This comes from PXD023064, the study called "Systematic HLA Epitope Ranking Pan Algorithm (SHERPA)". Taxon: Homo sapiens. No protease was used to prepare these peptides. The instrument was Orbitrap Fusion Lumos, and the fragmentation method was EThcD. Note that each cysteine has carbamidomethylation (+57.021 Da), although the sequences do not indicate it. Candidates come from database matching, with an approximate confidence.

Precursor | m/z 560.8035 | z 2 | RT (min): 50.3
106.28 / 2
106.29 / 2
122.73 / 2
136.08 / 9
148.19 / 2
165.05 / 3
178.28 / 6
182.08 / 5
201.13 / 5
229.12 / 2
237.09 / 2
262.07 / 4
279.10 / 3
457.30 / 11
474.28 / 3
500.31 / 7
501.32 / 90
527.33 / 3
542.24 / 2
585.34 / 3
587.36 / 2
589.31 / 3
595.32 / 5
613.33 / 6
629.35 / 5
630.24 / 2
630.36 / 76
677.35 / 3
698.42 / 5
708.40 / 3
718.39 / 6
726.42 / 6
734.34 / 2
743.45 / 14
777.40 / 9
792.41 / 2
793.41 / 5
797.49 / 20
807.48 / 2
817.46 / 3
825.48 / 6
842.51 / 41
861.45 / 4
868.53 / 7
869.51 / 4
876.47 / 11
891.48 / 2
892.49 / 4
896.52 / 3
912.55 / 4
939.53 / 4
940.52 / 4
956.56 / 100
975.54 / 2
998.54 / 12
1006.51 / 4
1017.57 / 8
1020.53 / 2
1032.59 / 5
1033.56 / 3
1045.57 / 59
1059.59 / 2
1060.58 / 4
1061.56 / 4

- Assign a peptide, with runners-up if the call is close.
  {"EVVRELVNY": 0.99}

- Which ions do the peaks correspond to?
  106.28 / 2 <n/a>
106.29 / 2 <n/a>
122.73 / 2 <n/a>
136.08 / 9 <imm Y>
148.19 / 2 <n/a>
165.05 / 3 <n/a>
178.28 / 6 <n/a>
182.08 / 5 <y1>
201.13 / 5 <a2>
229.12 / 2 <b2>
237.09 / 2 <n/a>
262.07 / 4 <n/a>
279.10 / 3 <y2-17>
457.30 / 11 <n/a>
474.28 / 3 <n/a>
500.31 / 7 <n/a>
501.32 / 90 <c4>
527.33 / 3 <n/a>
542.24 / 2 <n/a>
585.34 / 3 <a5>
587.36 / 2 <n/a>
589.31 / 3 <n/a>
595.32 / 5 <b5-18>
613.33 / 6 <b5>
629.35 / 5 <c5-1>
630.24 / 2 <n/a>
630.36 / 76 <c5>
677.35 / 3 <n/a>
698.42 / 5 <a6>
708.40 / 3 <b6-18>
718.39 / 6 <n/a>
726.42 / 6 <b6>
734.34 / 2 <n/a>
743.45 / 14 <c6>
777.40 / 9 <z6>
792.41 / 2 <n/a>
793.41 / 5 <n/a>
797.49 / 20 <a7>
807.48 / 2 <n/a>
817.46 / 3 <n/a>
825.48 / 6 <b7>
842.51 / 41 <c7>
861.45 / 4 <n/a>
868.53 / 7 <n/a>
869.51 / 4 <n/a>
876.47 / 11 <z7>
891.48 / 2 <n/a>
892.49 / 4 <y7>
896.52 / 3 <n/a>
912.55 / 4 <n/a>
939.53 / 4 <b8>
940.52 / 4 <n/a>
956.56 / 100 <c8>
975.54 / 2 <z8>
998.54 / 12 <n/a>
1006.51 / 4 <n/a>
1017.57 / 8 <n/a>
1020.53 / 2 <n/a>
1032.59 / 5 <n/a>
1033.56 / 3 <n/a>
1045.57 / 59 <n/a>
1059.59 / 2 <n/a>
1060.58 / 4 <n/a>
1061.56 / 4 <n/a>

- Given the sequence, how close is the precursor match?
  The mass error is 0.0 ppm, as the calculated m/z is 560.8035.

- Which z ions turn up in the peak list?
  z6, z7 and z8.

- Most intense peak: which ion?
  m/z: 956.56 | Ion: c8 | Description: the first 8 residues (EVVRELVN), charge 1+

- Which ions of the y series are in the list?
  y1 and y7.